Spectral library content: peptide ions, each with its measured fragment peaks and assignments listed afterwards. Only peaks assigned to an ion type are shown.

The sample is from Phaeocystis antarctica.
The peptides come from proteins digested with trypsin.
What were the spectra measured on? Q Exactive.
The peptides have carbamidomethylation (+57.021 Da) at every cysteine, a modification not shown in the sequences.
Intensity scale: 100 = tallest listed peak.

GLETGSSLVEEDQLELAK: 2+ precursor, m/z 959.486
1) [1074.526, 100.0] (y9+)
2) [1173.592, 99.4] (y10+)
3) [143.117, 66.5] (a2+)
4) [171.112, 60.7] (b2+)
5) [1517.763, 41.0] (y14+)
6) [1373.708, 34.9] (y12+)
7) [1286.672, 31.9] (y11+)
8) [945.486, 31.8] (y8+)
9) [460.275, 31.8] (y4+)
10) [331.232, 29.9] (y3+)
11) [218.149, 29.7] (y2+)
12) [816.440, 27.7] (y7+)
13) [300.155, 23.0] (b3+)
14) [1460.739, 22.8] (y13+)
15) [243.131, 22.1] (int. LE)
16) [147.112, 20.2] (y1+)
17) [701.418, 18.8] (y6+)
18) [1618.795, 17.4] (y15+)
19) [213.086, 16.9] (int. ET-H2O)
20) [573.359, 15.2] (y5+)
21) [1056.521, 13.2] (y9-H2O+)
22) [614.275, 13.1] (b7-H2O+)
23) [401.201, 12.1] (b4+)
24) [231.096, 11.7] (int. ET)
25) [440.211, 10.4] (b5-H2O+)
26) [383.189, 9.7] (b4-H2O+)
27) [727.359, 9.4] (b8-H2O+)
28) [486.217, 9.4] (int. EDQL)
29) [244.091, 8.9] (int. DQ)
30) [502.177, 8.6] (int. EEDQ)
31) [458.223, 7.8] (b5+)
32) [373.134, 7.3] (int. EDQ)
33) [357.174, 5.8] (int. DQL)
34) [201.122, 5.1] (y2-NH3+)
35) [185.127, 5.0] (int. LA)
36) [282.144, 4.7] (b3-H2O+)
37) [632.285, 4.6] (b7+)
Confidence: 0.99

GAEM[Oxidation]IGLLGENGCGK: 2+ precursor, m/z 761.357
1) [129.102, 100.0] (y1-H2O+)
2) [1004.479, 67.5] (y10+)
3) [147.113, 62.3] (y1+)
4) [721.295, 61.0] (y7+)
5) [204.134, 43.9] (y2+)
6) [130.086, 37.1] (y1-NH3+)
7) [133.043, 36.5] (Imm-C(cam))
8) [258.108, 34.6] (b3+)
9) [535.227, 33.8] (y5+)
10) [834.380, 33.1] (y8+)
11) [405.144, 32.2] (b4+)
12) [421.185, 15.6] (y4+)
13) [129.066, 14.6] (b2+)
14) [688.339, 14.5] (b7+)
15) [187.108, 13.5] (y2-NH3+)
16) [341.219, 13.3] (int. GLLG)
Confidence: 0.99